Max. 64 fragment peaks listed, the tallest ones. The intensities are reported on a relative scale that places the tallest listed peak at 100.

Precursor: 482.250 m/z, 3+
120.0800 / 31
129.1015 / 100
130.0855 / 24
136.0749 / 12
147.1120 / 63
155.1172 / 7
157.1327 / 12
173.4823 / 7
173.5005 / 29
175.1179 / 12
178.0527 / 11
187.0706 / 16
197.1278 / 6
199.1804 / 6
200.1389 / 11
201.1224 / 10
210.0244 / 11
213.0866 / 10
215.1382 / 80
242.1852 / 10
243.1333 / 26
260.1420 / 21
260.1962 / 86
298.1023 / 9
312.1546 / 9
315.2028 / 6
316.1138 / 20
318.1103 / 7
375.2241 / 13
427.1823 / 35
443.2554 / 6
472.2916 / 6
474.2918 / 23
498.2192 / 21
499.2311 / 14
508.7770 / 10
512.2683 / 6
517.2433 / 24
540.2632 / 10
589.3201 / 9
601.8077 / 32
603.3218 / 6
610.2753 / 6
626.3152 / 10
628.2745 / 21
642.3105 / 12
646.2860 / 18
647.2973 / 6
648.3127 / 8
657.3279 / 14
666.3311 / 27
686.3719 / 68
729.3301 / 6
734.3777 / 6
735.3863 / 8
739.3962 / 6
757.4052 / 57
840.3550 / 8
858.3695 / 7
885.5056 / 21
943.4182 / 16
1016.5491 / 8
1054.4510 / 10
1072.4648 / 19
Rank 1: IEGEMKAPDVDIK
Probability correct: 99%
Runners-up: none close
Chemical formula: C62H105N15O22S
Calculated mass: 1443.7279 Da
Bonds covered: 11 of 12
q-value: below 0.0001
Fragment assignments:
* 129.1015 = y1-H2O
* 130.0855 = y1-NH3
* 147.1120 = y1
* 187.0706 = internal EG
* 200.1389 = internal KA
* 213.0866 = internal PD
* 215.1382 = a2
* 242.1852 = y2-H2O
* 243.1333 = b2
* 260.1420 = internal MK
* 260.1962 = y2
* 298.1023 = internal EGE-H2O
* 312.1546 = internal PDV
* 316.1138 = internal EGE
* 318.1103 = internal GEM
* 375.2241 = y3
* 427.1823 = internal PDVD
* 443.2554 = y8^2
* 474.2918 = y4
* 508.7770 = y9^2
* 540.2632 = internal PDVDI
* 589.3201 = y5
* 601.8077 = y11^2
* 657.3279 = y12-H2O^2
* 666.3311 = y12^2
* 686.3719 = y6
* 739.3962 = y7-H2O
* 757.4052 = y7
* 885.5056 = y8
* 1016.5491 = y9

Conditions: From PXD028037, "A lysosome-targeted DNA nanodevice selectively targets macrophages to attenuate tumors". Sample origin: Mus musculus. The study asks why tumor-associated macrophages cross-present antigens poorly, linking this to hyperactive lysosomal cysteine protease activity, and tests a lysosome-targeted DNA nanodevice (E64-DNA) that inhibits these proteases in mouse tumor models. Proteomics compared whole-cell lysates of M1 and M2 bone marrow-derived macrophages and sorted M1-like and M2-like tumor-associated macrophages. For digestion, trypsin was used. Measured on Orbitrap Fusion Lumos (HCD).